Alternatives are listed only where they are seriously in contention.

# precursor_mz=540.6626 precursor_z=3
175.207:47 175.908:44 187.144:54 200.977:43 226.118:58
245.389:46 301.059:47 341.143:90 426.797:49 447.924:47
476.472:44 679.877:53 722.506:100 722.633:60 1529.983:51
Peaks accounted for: [(187.144, "y3 2+ +ILK")]
Best match: LYSKADSLKQLILK (confidence 60%)
Precursor neutral mass: 1618.966 Da

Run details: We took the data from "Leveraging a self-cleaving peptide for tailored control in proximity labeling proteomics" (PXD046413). The sample under study is from Homo sapiens. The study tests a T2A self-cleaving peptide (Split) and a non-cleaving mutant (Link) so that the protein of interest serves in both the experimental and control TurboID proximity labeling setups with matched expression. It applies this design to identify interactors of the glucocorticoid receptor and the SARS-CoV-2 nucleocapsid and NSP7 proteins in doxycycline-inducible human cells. Experimental condition: material: cells; extract: streptavidin pull-down of biotinylated proteins. Digestion enzyme: trypsin. Measurements were performed with Q Exactive HF as the instrument. Fragment m/z values are singly charged equivalents where a charge could be assigned, and as recorded otherwise.